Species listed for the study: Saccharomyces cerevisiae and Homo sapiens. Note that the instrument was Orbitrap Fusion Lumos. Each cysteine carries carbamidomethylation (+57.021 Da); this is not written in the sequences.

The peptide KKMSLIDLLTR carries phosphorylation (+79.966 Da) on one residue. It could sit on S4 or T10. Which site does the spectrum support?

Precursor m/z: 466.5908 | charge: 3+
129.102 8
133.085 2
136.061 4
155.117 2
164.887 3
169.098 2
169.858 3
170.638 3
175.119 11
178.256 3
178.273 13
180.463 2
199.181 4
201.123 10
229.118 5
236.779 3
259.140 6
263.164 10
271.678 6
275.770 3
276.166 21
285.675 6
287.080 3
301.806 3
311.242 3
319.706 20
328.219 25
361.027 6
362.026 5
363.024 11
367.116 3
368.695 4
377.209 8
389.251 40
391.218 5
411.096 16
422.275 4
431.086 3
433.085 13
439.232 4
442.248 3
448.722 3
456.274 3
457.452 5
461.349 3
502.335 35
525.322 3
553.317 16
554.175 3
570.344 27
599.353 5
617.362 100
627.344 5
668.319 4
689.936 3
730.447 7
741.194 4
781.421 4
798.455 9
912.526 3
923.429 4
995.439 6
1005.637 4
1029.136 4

Modification at S4 explains y3 at 389.251, y4 at 502.335 and y5 at 617.362; modification at T10 does not. Site = S4; peptide = KKMS(+79.97)LIDLLTR.

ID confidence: near certain, 99%
Peaks accounted for: 175.119 = y1, 276.166 = y2, 389.251 = y3, 502.335 = y4, 617.362 = y5, 730.447 = y6, 422.275 = y7^2, 129.102 = b2^2, 668.319 = b5, 448.722 = b7^2, 259.140 = y2-NH3, 599.353 = y5-H2O, 570.344 = b5-H3PO4, 285.675 = b5-H3PO4^2, 798.455 = b7-H3PO4, 456.274 = b8-H3PO4^2, 201.123 = int. ID-CO, 229.118 = int. ID, 328.219 = int. LLT